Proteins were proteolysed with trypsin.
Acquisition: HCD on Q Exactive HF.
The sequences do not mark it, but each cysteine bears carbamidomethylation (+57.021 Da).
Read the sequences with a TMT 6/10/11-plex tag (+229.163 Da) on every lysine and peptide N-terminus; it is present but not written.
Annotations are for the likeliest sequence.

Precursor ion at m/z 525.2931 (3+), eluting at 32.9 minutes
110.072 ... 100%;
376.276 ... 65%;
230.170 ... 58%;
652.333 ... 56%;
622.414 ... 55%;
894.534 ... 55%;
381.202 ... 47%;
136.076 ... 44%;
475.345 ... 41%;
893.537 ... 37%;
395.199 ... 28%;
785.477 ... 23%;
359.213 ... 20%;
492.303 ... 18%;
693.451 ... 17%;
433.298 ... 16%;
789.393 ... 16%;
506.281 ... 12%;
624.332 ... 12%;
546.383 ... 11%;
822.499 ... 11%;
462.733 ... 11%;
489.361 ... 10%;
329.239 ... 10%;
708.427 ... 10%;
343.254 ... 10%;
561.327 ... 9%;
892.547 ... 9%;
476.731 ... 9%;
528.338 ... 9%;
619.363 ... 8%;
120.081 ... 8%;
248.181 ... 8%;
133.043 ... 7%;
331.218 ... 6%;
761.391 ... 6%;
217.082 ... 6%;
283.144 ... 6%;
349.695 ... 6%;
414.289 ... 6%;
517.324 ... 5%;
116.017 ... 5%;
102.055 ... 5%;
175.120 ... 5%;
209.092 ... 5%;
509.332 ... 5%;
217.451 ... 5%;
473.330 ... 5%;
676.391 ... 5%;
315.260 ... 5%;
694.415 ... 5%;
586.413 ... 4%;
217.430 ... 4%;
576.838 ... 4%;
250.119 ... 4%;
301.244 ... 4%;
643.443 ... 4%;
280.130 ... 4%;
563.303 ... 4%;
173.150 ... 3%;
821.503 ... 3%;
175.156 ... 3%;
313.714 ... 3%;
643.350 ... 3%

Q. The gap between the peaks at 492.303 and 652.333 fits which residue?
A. Delta = 160.030; match: cysteine (C) with carbamidomethylation (residue mass 160.031).

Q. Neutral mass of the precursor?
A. Evaluating 3 × (m/z − 1.00728) gives 1572.857 Da.

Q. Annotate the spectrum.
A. 376.276 (y1) | 475.345 (y2) | 622.414 (y3) | 785.477 (y4) | 329.239 (b1) | 492.303 (b2) | 652.333 (b3) | 789.393 (b4) | 395.199 (b4++) | 476.731 (b5++) | 301.244 (a1) | 110.072 (immonium H) | 120.081 (immonium F) | 133.043 (immonium C(cam)) | 136.076 (immonium Y) | 230.170 (intact tag)

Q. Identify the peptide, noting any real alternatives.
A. VYCHYFVK
Chance of being right: 99%